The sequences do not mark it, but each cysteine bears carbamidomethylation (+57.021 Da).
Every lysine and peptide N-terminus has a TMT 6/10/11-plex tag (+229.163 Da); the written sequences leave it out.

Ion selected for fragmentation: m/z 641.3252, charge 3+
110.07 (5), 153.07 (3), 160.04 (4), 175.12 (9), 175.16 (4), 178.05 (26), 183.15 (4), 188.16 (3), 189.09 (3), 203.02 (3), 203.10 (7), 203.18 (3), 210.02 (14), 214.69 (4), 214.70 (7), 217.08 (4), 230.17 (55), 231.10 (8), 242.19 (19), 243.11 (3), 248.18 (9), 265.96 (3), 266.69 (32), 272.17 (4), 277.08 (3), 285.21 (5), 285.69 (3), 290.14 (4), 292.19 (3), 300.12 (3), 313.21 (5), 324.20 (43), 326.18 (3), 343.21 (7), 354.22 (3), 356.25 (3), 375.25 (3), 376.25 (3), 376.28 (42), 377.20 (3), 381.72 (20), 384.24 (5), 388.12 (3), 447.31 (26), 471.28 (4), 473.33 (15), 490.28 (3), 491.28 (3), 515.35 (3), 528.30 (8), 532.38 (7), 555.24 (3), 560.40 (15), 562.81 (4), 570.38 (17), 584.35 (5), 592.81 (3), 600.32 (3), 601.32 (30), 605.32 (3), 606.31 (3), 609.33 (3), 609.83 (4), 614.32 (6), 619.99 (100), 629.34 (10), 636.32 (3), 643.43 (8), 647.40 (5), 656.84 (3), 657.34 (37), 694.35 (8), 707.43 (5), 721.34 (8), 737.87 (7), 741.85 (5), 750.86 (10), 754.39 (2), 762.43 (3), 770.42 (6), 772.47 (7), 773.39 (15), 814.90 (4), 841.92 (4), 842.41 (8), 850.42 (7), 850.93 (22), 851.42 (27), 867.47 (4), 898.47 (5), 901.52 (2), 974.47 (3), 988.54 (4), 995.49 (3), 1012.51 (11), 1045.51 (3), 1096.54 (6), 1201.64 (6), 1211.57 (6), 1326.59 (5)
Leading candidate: M[+15.9949]ASGEPLNDDDRK
How sure: 99%
Monoisotopic mass: 1920.9617 Da; Error: -4.1 ppm; Matched intensity: 51%; Bond coverage: 9 of 12; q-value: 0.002; Observed mass: 1920.954 Da; Order not shown by the fragments: G4-E5, P6-N8
Fragment annotation: 230.17 (intact tag), 266.69 (y2 2+), 324.20 (y3 2+), 376.28 (y1), 377.20 (b1), 381.72 (y4 2+), 384.24 (b2-CH4SO), 471.28 (b3-CH4SO), 515.35 (y2-NH3), 528.30 (b4-CH4SO), 532.38 (y2), 555.24 (internal-PLNDD), 592.81 (y8-NH3 2+), 601.32 (y8 2+), 619.99 (p-CH4SO 3+), 647.40 (y3), 656.84 (y9-H2O 2+), 657.34 (b5-CH4SO), 694.35 (y10 2+), 721.34 (b5), 737.87 (y11 2+), 754.39 (b6-CH4SO), 762.43 (y4), 773.39 (y12 2+), 867.47 (b7-CH4SO), 974.47 (y6-NH3), 1045.51 (b8), 1096.54 (b9-CH4SO), 1201.64 (y8), 1211.57 (b10-CH4SO)

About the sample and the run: The protease here was trypsin.